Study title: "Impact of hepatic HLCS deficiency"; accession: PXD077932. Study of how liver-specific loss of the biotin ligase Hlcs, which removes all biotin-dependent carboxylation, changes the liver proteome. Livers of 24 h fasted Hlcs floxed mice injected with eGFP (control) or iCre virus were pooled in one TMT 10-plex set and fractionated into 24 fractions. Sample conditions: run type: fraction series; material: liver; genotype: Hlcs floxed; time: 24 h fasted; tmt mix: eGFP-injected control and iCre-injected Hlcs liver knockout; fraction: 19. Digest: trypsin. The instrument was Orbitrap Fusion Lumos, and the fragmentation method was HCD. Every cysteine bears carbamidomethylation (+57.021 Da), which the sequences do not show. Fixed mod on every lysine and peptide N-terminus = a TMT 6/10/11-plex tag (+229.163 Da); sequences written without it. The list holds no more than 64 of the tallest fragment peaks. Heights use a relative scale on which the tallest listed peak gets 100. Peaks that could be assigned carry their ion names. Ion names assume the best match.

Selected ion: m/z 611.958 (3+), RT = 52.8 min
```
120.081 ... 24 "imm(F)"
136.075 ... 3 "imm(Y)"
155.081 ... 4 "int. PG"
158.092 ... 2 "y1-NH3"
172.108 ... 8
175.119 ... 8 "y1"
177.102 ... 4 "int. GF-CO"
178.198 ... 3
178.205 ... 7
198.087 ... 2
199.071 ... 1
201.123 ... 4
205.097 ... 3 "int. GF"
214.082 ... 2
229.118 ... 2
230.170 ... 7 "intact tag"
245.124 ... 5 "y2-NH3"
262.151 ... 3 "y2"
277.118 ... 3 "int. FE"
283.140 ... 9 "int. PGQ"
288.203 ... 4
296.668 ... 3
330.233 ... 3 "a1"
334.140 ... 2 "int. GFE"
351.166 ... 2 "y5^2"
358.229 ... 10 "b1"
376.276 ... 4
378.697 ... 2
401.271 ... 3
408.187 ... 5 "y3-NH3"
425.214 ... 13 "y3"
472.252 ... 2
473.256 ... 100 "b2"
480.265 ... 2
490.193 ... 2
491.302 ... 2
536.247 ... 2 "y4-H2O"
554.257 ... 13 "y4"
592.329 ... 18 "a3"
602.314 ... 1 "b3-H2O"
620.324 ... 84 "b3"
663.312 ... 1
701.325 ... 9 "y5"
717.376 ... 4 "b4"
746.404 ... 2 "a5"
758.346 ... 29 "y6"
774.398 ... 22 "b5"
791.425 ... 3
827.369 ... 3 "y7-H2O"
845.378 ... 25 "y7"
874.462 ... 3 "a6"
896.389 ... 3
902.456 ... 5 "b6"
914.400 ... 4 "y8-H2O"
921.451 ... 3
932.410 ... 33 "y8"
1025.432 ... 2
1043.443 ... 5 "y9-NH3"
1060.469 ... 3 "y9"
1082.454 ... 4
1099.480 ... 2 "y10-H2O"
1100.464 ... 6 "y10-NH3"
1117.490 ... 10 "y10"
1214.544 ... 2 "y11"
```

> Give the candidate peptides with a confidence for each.
QDFPGQSSGFEYSR - 99%

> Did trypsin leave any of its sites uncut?
The peptide contains none.